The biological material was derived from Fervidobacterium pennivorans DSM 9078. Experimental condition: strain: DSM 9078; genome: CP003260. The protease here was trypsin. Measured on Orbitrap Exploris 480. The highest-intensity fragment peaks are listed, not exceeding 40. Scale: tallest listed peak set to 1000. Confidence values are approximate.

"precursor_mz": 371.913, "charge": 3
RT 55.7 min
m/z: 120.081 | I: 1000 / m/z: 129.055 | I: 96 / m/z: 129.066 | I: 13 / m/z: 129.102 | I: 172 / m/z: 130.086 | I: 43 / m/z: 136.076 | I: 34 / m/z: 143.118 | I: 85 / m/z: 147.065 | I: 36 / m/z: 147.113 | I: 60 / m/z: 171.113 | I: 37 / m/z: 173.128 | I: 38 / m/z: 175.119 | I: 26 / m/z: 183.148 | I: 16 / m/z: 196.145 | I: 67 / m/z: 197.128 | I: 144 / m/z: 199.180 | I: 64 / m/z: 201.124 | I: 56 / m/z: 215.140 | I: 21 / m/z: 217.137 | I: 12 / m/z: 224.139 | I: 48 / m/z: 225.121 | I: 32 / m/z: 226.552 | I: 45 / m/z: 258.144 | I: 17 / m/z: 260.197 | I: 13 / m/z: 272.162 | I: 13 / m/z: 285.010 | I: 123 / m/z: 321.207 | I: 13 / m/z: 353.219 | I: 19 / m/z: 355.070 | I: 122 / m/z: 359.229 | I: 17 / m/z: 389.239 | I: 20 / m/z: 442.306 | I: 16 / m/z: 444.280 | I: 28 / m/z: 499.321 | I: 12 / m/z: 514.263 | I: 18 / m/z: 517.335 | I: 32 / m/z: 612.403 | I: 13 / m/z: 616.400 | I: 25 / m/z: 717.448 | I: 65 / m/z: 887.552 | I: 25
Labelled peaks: 129.102 (y1-H2O); 130.086 (y1-NH3); 147.113 (y1); 199.180 (a2); 258.144 (y2-H2O); 359.229 (y6++); 389.239 (y3); 444.280 (y8++); 499.321 (y4-H2O); 517.335 (y4); 616.400 (y5); 717.448 (y6); 887.552 (y8)
ID: ILGLTVKIEK 90%
Calculated monoisotopic mass: 1112.7169 Da
Intensity explained: 21%
Backbone bonds with an ion: 6 of 9
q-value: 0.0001
Protein match: Response regulator containing a CheY-like receiver domain and an HD-GYP domain (Ferpe_1933, H9UEN9)
Organism: Fervidobacterium pennivorans
Residues whose order the peaks leave open: G3-L4, I8-E9